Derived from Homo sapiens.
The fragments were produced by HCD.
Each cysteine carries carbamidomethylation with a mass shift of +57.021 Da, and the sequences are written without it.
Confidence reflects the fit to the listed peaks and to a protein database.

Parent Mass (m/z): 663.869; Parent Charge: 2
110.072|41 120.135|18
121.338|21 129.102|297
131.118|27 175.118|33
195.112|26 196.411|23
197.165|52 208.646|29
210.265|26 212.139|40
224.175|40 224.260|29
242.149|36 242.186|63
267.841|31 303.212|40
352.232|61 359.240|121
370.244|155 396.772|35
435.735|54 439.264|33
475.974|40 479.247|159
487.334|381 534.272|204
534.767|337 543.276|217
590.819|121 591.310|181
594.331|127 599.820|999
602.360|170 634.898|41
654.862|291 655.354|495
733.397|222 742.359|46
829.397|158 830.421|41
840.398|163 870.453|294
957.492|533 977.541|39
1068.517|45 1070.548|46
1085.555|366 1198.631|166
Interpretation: KLQSHMDALRK (0.99)
Chemical formula: C56H99N19O16S
Calculated mass: 1325.7238 Da
Explained intensity: 87%
Bonds covered: 9 of 10
Neutral mass: 1325.723 Da
Order taken from the database: A8-L9
Assigned peaks: 110.072 is H immonium; 129.102 is y1-18; 224.175 is b2-18; 242.149 is LQ internal; 242.186 is b2; 303.212 is y2; 352.232 is b3-18; 370.244 is b3; 435.735 is y7^2; 439.264 is b4-18; 479.247 is y8^2; 487.334 is y4; 534.272 is y9-18^2; 534.767 is y9-17^2; 543.276 is y9^2; 590.819 is b10^2; 591.310 is y10-17^2; 594.331 is b5; 599.820 is y10^2; 602.360 is y5; 654.862 is precursor-18^2; 655.354 is precursor-17^2; 733.397 is y6; 840.398 is b7; 870.453 is y7; 957.492 is y8; 1068.517 is y9-17; 1085.555 is y9; 1198.631 is y10